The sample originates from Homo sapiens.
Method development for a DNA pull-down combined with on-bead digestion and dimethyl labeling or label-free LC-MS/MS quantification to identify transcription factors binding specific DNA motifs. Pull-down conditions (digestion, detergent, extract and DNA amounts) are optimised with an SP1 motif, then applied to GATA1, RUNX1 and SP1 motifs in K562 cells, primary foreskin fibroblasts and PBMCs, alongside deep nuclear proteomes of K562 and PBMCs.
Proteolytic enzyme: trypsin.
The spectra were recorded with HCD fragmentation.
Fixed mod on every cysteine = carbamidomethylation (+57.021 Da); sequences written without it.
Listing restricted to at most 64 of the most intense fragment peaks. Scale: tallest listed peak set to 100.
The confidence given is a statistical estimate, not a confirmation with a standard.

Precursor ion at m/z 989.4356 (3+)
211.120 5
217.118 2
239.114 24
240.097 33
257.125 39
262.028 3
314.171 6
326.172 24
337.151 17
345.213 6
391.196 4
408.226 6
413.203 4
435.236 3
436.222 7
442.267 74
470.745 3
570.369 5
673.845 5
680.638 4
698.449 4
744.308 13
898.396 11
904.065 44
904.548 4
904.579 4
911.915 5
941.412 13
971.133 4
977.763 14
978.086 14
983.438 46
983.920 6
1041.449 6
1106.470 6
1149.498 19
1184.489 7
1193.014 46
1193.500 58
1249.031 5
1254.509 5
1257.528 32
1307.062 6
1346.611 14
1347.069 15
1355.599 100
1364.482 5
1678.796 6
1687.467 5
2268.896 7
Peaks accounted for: 239.114 [b_2-H2O], 240.097 [b_2-NH3], 257.125 [b_2], 326.172 [int. PVE], 337.151 [b_3-NH3], 345.213 [y_3], 413.203 [int. PVES], 435.236 [b_4-H2O], 436.222 [b_4-NH3], 442.267 [y_4], 570.369 [y_5], 673.845 [y_12++], 698.449 [y_6], 904.065 [y_25+++], 983.438 [precursor-H2O+++], 983.920 [y_18++], 1041.449 [y_19++], 1149.498 [y_21++], 1184.489 [y_22-NH3++], 1193.014 [y_22++], 1249.031 [y_23-NH3++], 1254.509 [b_23-NH3++], 1257.528 [y_23++], 1307.062 [y_24++], 1347.069 [y_25-NH3++], 1355.599 [y_25++]
Proposed sequence: QQPVESSEDSSDESDSSSEEEKKPPTK
Estimated confidence: probable
Modified residues: none
Formula: C118H188N32O57
Mass error: +1.8 ppm
Measured neutral mass: 2965.285 Da